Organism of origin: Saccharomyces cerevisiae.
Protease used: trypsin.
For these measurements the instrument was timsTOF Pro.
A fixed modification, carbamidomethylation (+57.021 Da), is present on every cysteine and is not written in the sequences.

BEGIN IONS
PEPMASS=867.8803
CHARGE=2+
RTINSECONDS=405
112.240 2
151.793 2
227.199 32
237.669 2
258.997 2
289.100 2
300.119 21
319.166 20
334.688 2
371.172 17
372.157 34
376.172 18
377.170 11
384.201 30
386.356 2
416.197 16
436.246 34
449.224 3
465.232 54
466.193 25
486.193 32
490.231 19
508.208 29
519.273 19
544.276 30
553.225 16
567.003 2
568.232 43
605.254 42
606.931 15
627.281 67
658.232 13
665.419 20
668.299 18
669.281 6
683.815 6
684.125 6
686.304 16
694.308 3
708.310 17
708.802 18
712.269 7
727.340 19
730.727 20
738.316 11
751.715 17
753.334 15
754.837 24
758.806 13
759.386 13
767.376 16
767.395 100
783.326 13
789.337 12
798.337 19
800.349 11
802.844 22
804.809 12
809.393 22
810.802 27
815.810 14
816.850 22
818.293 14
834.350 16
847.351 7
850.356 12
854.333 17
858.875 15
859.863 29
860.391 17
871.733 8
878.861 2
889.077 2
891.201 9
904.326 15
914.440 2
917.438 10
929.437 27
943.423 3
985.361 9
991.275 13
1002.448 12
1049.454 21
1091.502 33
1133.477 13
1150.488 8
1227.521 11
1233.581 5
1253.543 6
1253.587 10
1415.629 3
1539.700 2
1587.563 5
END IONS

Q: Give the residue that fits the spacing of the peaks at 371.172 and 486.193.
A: Gap of 115.021 observed, consistent with residue mass 115.027 for aspartate (D).

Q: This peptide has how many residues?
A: Residue count: 17.

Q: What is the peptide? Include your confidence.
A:
- NQGADVTNTTQDNGGDK	99%

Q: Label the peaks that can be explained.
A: 319.166: y3 | 371.172: b4 | 486.193: b5 | 490.231: y5 | 568.232: b6-NH3 | 605.254: y6 | 668.299: b7-H2O | 669.281: b7-NH3 | 686.304: b7 | 738.316: y15-NH3^2 | 783.326: b8-NH3 | 800.349: b8 | 834.350: y8 | 858.875: precursor-H2O^2 | 1002.448: b10 | 1049.454: y10 | 1133.477: y11-NH3 | 1150.488: y11 | 1227.521: b12-H2O

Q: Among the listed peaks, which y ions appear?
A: y3, y5, y6, y8, y10 and y11.

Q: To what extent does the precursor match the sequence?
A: We calculate m/z 867.8799, so the error is +0.5 ppm.

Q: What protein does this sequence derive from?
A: Condensin complex subunit 1 (YCS4, Q06156), residues 884 to 900.

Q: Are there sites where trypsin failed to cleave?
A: No missed sites.